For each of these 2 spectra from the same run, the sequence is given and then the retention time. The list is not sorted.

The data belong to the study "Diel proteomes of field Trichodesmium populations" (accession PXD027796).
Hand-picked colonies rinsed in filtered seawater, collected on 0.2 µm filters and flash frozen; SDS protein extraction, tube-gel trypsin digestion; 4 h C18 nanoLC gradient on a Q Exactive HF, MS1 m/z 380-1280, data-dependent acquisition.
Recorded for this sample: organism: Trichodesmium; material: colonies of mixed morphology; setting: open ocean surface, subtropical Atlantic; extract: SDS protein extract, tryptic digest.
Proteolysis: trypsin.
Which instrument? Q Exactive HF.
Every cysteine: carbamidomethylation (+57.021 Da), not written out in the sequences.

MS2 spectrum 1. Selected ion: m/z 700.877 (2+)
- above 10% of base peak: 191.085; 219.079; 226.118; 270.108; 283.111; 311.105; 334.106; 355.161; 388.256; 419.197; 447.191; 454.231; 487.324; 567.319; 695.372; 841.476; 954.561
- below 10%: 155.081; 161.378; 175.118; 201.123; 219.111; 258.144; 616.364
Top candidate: M(+15.99)ADILPQQ(+0.98)VLQK
Estimated confidence: 0.90
Other possibilities: M(+15.99)ADILPQ(+0.98)QVLQK [0.10]
The doubt is over which residue is modified.
Fragment assignments, taking the likeliest candidate:
ion	m/z
y3+	388.256
y4+	487.324
y5+	616.364
y7+	841.476
y8+	954.561
b2+	219.079
b3+	334.106
b4+	447.191
y2-NH3+	258.144
b2-CH4SO+	155.081
b3-CH4SO+	270.108
a2+	191.085
a4+	419.197
internal PQ	226.118
internal PQQ(+0.98)	355.161
internal PQQ(+0.98)V	454.231
internal PQQ(+0.98)VLQ	695.372
tR = 125.3 min

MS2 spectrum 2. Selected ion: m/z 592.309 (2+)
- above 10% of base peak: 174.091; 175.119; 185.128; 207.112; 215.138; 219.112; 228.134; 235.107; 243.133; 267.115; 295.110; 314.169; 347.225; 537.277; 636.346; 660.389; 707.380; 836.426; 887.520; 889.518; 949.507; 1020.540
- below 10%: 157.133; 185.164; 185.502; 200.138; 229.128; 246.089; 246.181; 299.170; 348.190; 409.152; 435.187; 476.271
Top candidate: YAIEAVGSFAR
Estimated confidence: 0.99
Fragment assignments:
ion	m/z
y1+	175.119
y5+	537.277
y6+	636.346
y7+	707.380
y8+	836.426
y9+	949.507
y10+	1020.540
b2+	235.107
b3+	348.190
y2-NH3+	229.128
a2+	207.112
internal AI-CO	157.133
internal AI	185.128
internal IE-CO	215.138
internal FA	219.112
internal AVG	228.134
internal IE	243.133
internal AIE	314.169
tR = 122.9 min